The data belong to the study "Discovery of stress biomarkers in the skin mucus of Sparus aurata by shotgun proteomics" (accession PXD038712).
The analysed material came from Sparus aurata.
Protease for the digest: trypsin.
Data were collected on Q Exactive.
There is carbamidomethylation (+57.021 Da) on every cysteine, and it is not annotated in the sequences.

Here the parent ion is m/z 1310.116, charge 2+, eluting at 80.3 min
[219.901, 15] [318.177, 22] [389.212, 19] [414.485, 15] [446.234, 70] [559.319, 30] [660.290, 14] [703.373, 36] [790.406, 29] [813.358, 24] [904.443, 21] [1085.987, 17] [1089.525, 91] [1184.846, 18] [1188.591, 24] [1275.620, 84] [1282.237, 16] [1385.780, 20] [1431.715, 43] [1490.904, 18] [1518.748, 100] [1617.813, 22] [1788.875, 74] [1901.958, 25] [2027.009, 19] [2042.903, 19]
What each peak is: 318.177 (y3), 389.212 (y4), 446.234 (y5), 559.319 (y6), 703.373 (y8), 790.406 (y9), 904.443 (y10), 1089.525 (y12), 1188.591 (y13), 1275.620 (y14), 1431.715 (y16), 1518.748 (y17), 1617.813 (y18), 1788.875 (y20), 1901.958 (y21), 813.358 (b9-H2O), 2042.903 (b23-H2O)
Match: GGLGDCASIGNVSGVSVGQNSGSIGAGNK
Posterior probability: 0.90
Calculated monoisotopic mass: 2618.2355 Da | Backbone bonds with an ion: 15 of 28 | Protein: Uncharacterized protein (A0A671VDG2) | Location: 63-91 | Protein's organism: Sparus aurata | Measured neutral mass: 2618.217 Da | Residues the ladder does not order: G1-S8, G10-N11, G14-V15, G18-Q19, G22-S23, G27-K29